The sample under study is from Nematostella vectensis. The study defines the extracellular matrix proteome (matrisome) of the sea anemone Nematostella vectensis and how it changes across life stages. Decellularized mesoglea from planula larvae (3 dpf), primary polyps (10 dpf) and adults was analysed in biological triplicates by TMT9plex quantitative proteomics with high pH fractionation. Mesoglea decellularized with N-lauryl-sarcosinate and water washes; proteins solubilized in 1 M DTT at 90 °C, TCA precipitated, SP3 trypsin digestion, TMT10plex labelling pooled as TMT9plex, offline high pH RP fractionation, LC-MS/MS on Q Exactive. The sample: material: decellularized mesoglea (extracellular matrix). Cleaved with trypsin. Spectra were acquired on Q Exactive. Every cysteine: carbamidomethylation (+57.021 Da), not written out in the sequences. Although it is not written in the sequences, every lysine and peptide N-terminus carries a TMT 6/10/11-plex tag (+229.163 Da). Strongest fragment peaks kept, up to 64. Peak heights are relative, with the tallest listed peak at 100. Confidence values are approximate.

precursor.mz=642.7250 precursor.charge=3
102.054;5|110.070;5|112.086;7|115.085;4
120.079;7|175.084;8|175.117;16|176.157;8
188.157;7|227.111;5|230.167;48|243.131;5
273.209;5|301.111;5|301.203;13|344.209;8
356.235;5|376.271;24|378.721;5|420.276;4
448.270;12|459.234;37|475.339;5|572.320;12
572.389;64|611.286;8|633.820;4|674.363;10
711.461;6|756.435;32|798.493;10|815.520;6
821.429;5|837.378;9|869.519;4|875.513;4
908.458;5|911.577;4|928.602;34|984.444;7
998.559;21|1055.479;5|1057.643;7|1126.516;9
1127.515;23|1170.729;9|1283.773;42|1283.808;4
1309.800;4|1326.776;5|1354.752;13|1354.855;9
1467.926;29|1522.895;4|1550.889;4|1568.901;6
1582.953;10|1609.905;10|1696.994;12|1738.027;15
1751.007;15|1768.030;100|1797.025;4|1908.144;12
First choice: NDIALLELSRPVK
Estimated confidence: confident
Molecular formula: C81[13C]8H154N20[15N]2O24; Theoretical neutral mass: 1925.1715 Da; Precursor mass error: -9.5 ppm; Explained intensity: 49%; Bond coverage: 11 of 12; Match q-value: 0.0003; Protein: Peptidase S1 domain-containing protein (NEMVEDRAFT_v1g124772, A7SNF5); Taxon: Nematostella vectensis; Neutral mass: 1925.153 Da; Residues whose order the peaks leave open: S9-R10
Identified fragments: Imm-E 102.054, Imm-R-NH3 112.086, cleaved tag 230.167, int. LE 243.131, b(1) 344.209, y(4)-NH3++ 356.235, y(1) 376.271, b(2) 459.234, y(2) 475.339, b(3) 572.320, y(3) 572.389, y(4)-NH3 711.461, b(5) 756.435, y(5)-NH3 798.493, y(5) 815.520, b(6) 869.519, y(6)-NH3 911.577, y(6) 928.602, b(7) 998.559, y(7) 1057.643, y(8) 1170.729, y(9) 1283.808, y(10) 1354.855, y(11) 1467.926, a(12) 1522.895, b(12) 1550.889, y(12) 1582.953